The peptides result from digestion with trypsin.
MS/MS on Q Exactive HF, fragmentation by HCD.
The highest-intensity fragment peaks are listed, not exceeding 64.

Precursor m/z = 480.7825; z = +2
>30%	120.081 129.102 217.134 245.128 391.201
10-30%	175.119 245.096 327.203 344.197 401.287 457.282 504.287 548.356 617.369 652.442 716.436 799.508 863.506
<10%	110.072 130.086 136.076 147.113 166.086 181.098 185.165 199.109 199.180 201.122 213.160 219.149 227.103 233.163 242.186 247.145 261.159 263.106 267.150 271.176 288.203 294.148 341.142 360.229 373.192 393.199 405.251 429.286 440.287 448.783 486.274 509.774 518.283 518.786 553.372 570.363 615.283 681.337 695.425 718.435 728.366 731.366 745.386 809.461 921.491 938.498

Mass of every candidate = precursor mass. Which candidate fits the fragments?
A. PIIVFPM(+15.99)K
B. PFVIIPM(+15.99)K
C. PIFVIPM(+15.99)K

B: PFVIIPM(+15.99)K. Matching b and y ions: 5 for A, 11 for B and 7 for C.

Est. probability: 0.99
Fragment assignments: [(120.081, "imm(F)"), (129.102, "y1-H2O"), (130.086, "y1-NH3"), (147.113, "y1"), (185.165, "internal VI-CO"), (213.160, "internal VI"), (217.134, "a2"), (219.149, "internal FV-CO"), (245.096, "internal PM(+15.99)"), (245.128, "b2"), (247.145, "internal FV"), (294.148, "y2"), (327.203, "y3-CH4SO"), (344.197, "b3"), (360.229, "internal FVI"), (373.192, "y3-H2O"), (391.201, "y3"), (429.286, "a4"), (440.287, "y4-CH4SO"), (448.783, "parent-CH4SO²⁺"), (457.282, "b4"), (486.274, "y4-H2O"), (504.287, "y4"), (553.372, "y5-CH4SO"), (570.363, "b5"), (617.369, "y5"), (652.442, "y6-CH4SO"), (716.436, "y6"), (799.508, "y7-CH4SO"), (863.506, "y7")]